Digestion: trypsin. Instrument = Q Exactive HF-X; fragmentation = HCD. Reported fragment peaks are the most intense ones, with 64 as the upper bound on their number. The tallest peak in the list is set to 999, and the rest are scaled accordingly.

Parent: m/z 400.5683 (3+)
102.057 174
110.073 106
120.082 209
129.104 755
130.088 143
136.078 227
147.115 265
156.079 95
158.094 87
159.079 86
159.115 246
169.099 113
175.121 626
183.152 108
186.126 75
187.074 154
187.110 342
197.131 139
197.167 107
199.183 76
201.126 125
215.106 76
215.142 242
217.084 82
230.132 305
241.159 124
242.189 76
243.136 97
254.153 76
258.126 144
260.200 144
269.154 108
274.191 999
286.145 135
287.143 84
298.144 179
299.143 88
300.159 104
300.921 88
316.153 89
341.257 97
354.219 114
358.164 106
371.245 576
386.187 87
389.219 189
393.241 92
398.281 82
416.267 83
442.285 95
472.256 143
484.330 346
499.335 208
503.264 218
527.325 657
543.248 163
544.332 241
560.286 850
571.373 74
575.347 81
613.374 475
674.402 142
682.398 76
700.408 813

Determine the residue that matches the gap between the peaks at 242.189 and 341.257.
Observed difference: 99.068. Matching residue: valine (V). Residue mass: 99.068.

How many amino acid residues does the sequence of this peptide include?
It has 11 residues.

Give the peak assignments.
102.057 [imm(E)], 158.094 [y(1)-NH3], 175.121 [y(1)], 242.189 [b(2)], 274.191 [y(2)], 286.145 [VGE internal], 300.159 [GEI internal], 341.257 [b(3)], 389.219 [y(3)], 398.281 [b(4)], 503.264 [y(4)], 527.325 [b(5)], 560.286 [y(5)]

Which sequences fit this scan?
KIVGEIGNDVR (prob. 0.99)

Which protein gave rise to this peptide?
Phenylalanine--tRNA ligase alpha subunit (pheS, A0A9Q3SXG7, Leuconostoc gasicomitatum), residues 55 to 65.

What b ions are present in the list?
b2, b3, b4 and b5.